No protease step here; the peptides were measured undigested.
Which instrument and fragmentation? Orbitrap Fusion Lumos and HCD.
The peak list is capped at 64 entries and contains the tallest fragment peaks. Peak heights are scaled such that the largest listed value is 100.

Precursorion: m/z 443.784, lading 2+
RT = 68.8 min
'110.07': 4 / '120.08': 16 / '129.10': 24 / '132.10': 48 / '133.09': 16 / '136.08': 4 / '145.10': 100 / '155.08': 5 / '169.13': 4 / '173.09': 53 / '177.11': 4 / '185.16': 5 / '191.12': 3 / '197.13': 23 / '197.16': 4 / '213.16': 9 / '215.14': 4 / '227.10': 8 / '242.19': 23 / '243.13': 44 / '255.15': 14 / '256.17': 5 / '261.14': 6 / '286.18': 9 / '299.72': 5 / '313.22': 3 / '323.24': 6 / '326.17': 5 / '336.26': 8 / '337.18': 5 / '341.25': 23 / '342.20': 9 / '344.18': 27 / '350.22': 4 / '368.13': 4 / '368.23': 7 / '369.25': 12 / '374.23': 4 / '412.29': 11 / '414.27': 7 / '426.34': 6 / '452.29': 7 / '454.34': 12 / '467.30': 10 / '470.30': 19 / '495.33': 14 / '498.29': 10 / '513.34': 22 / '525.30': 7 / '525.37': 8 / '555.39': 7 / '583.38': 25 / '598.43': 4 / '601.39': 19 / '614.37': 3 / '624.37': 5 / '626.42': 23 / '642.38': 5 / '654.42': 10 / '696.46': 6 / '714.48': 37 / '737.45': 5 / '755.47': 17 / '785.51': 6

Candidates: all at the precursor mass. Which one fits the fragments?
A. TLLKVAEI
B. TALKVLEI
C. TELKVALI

(B)

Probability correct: 99%
Peaks accounted for:
  132.10 y1
  145.10 a2
  155.08 b2-H2O
  173.09 b2
  185.16 int VL-CO
  213.16 int VL
  242.19 int LK
  243.13 y2-H2O
  261.14 y2
  286.18 b3
  313.22 int ALK
  341.25 int LKV
  342.20 int VLE
  374.23 y3
  412.29 int ALKV
  414.27 b4
  454.34 int LKVL
  470.30 int KVLE
  495.33 b5-H2O
  513.34 b5
  583.38 y5-H2O
  598.43 a6
  601.39 y5
  626.42 b6
  696.46 y6-H2O
  714.48 y6
  737.45 b7-H2O
  755.47 b7
  785.51 y7